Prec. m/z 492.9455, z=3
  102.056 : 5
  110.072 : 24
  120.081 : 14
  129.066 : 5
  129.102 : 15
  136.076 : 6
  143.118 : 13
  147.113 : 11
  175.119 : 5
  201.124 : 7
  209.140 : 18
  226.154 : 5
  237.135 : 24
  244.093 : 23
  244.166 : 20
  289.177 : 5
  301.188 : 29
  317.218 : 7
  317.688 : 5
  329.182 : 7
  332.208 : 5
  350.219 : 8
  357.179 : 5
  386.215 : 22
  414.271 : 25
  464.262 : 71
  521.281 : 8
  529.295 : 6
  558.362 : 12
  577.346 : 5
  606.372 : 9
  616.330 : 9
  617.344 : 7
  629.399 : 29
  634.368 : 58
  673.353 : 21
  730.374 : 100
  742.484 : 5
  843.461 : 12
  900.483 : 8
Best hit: HVINIGIGGSDLGPK
Posterior probability: 99%
Modifications: none
Calculated monoisotopic mass: 1475.8096 Da
Bonds covered: 13 of 14
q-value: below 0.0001
Matched peaks: 110.072 immonium H, 129.102 y1-H2O, 147.113 y1, 209.140 a2, 226.154 y2-H2O, 237.135 b2, 244.166 y2, 289.177 b5^2, 301.188 y3, 317.688 b6^2, 332.208 b3-H2O, 350.219 b3, 357.179 y8-NH3^2, 414.271 y4, 464.262 b4, 529.295 y5, 577.346 b5, 606.372 a6, 616.330 y6, 634.368 b6, 673.353 y7, 730.374 y8, 843.461 y9, 900.483 y10
Another precursor seems to contribute: AGDIAAAVGLK (2+), giving 129.066 b2, 244.093 b3, 317.218 y3, 558.362 y6, 629.399 y7, 742.484 y8

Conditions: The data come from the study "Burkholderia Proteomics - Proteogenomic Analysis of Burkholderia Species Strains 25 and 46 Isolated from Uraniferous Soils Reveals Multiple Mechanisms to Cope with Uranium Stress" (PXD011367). The specimen is from Burkholderia sp. H5.7(2011). Conditions of this sample: strain: SRS-46; genome: SAMN08567954; material: cells; treatment: untreated (no uranium); dose: 0 µM uranium; time: 1 day; medium: 4 M medium with 0.04% yeast extract. Enzyme: trypsin. Instrument: Q Exactive.